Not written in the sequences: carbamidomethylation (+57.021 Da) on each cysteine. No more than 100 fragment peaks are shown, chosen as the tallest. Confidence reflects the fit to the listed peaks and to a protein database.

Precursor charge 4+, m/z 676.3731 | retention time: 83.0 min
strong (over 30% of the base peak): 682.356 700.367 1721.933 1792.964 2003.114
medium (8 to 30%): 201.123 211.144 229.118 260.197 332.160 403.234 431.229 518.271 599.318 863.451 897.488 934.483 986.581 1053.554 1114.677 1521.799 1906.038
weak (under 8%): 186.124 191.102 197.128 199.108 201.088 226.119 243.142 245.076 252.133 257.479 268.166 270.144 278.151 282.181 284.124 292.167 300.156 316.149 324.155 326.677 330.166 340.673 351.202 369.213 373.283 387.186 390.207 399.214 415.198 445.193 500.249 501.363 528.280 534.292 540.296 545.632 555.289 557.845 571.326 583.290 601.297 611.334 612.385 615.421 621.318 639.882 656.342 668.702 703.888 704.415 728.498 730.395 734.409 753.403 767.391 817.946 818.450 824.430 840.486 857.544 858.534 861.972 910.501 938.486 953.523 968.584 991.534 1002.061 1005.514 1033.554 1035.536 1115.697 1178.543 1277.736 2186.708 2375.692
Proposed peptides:
  VPAYPATPIASLDEYKEEINKLLK (99%)
Modified residues: none; Chemical formula: C125H200N28O38; Share of listed intensity explained: 73%; Backbone bonds with an ion: 20 of 23; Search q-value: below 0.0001; Protein: methionine--tRNA ligase (SMACR_05195, A0A8S8ZUZ7); Protein positions: 450-473; Organism: Sordaria macrospora; Stretches of unproven order: V1-P2, N20-K21, L23-K24
Fragment matches:
- 260.197: y2
- 373.283: y3
- 615.421: y5
- 728.498: y6
- 857.544: y7
- 986.581: y8
- 1114.677: y9
- 557.845: y9^2+
- 1277.736: y10
- 703.888: y11^2+
- 1521.799: y12
- 817.946: y13^2+
- 545.632: y13^3+
- 1721.933: y14
- 1792.964: y15
- 1906.038: y16
- 953.523: y16^2+
- 2003.114: y17
- 1002.061: y17^2+
- 197.128: b2
- 268.166: b3
- 431.229: b4
- 528.280: b5
- 599.318: b6
- 700.367: b7
- 910.501: b9
- 968.584: y8-H2O
- 682.356: b7-H2O
- 1035.536: b19-H2O^2+
- 403.234: a4
- 571.326: a6
- 199.108: TP internal
- 201.123: SL internal
- 211.144: PI internal
- 229.118: LD internal
- 245.076: DE internal
- 252.133: PAT-H2O internal
- 270.144: PAT internal
- 282.181: PIA internal
- 292.167: YK internal
- 316.149: SLD internal
- 332.160: PAY internal
- 369.213: PIAS internal
- 387.186: KEE internal
- 445.193: SLDE internal
- 500.249: PAYPA internal
- 601.297: PAYPAT internal

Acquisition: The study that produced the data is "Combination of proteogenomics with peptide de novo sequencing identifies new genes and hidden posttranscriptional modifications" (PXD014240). The sample was taken from Sordaria macrospora. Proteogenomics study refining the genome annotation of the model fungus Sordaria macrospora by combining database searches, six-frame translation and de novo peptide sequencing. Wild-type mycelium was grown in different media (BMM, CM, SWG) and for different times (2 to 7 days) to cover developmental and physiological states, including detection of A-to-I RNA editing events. Proteins were digested with trypsin.